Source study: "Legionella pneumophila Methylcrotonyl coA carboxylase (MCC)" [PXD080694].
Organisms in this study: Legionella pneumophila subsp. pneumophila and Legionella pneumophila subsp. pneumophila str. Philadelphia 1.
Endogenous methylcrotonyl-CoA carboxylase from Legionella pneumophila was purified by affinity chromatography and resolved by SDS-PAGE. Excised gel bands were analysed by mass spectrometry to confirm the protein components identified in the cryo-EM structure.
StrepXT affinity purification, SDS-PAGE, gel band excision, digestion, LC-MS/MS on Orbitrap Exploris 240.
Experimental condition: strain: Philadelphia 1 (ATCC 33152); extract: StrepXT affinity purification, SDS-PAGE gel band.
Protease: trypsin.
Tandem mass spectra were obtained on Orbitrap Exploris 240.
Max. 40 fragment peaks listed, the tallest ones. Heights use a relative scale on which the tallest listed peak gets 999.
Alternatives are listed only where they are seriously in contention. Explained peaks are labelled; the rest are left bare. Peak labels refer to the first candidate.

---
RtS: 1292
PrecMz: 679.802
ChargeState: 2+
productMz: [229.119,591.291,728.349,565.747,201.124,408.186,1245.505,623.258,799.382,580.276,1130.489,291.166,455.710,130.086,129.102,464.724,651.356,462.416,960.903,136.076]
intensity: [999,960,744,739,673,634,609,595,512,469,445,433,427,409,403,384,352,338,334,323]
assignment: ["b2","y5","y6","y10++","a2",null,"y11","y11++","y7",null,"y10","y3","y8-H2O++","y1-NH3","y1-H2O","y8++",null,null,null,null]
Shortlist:
  IDSDEAHWNSGK (99%)
Modifications: none
Calculated monoisotopic mass: 1357.5899 Da
Bond coverage: 7 of 11
Source protein: Glutamine synthetase (glnA, Q5ZVS6)
Organism: Legionella pneumophila
Order taken from the database: S3-D4, W8-N9, S10-K12